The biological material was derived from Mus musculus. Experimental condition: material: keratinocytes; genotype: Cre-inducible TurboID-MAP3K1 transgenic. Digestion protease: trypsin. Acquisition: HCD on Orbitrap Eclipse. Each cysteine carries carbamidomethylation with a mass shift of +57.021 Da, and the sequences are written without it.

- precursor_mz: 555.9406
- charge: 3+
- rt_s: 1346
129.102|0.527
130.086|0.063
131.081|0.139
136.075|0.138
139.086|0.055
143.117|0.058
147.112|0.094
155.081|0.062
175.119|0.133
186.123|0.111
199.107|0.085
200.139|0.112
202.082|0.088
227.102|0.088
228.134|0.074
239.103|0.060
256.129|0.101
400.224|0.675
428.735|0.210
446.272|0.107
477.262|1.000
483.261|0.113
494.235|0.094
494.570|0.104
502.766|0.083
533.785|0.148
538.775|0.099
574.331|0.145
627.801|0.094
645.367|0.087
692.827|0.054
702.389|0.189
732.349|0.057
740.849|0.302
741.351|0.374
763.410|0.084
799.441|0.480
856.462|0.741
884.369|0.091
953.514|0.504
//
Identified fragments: 147.112 -> y(1) +K; 627.801 -> y(11)²⁺; 740.849 -> y(13)²⁺ +PE; 494.235 -> y(13)³⁺; 186.123 -> b(2) +GK; 129.102 -> y(1)-H2O; 130.086 -> y(1)-NH3; 732.349 -> y(13)-NH3²⁺; 494.570 -> y(13)³⁺ M+1; 741.351 -> y(13)²⁺ M+1
Suggested sequence: GKPETDAVDRSFSEK (0.60)